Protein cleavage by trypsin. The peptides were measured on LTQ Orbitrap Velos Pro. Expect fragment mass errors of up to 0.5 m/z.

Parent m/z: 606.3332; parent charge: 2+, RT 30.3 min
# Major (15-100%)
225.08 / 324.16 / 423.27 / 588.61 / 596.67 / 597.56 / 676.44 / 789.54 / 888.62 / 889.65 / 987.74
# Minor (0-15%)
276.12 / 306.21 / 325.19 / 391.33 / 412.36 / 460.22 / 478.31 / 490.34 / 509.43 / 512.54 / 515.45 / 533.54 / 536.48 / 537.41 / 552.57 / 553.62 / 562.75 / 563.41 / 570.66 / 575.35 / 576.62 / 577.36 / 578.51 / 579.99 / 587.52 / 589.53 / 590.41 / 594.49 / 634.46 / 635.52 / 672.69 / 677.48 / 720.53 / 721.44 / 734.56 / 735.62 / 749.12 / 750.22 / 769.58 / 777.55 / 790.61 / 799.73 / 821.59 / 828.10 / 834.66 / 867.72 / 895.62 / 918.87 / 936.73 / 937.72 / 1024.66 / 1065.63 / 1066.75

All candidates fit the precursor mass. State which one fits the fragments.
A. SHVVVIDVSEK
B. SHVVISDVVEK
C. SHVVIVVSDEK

Candidate C, SHVVIVVSDEK.

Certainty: 0.99
Interpreted peaks:
987.74 → y(9)
888.62 → y(8)
889.65 → y(8) 13C
789.54 → y(7)
324.16 → b(3)
423.27 → b(4)
225.08 → b(2)
676.44 → y(6)
790.61 → y(7) 13C
536.48 → b(5)
635.52 → b(6)
478.31 → y(4)
577.36 → y(5)
936.73 → b(9)
734.56 → b(7)
677.48 → y(6) 13C
306.21 → b(3)-H2O
276.12 → y(2)
821.59 → b(8)
735.62 → b(7) 13C
1065.63 → b(10)
937.72 → b(9) 13C
1066.75 → b(10) 13C
391.33 → y(3)
537.41 → b(5) 13C
578.51 → y(5) 13C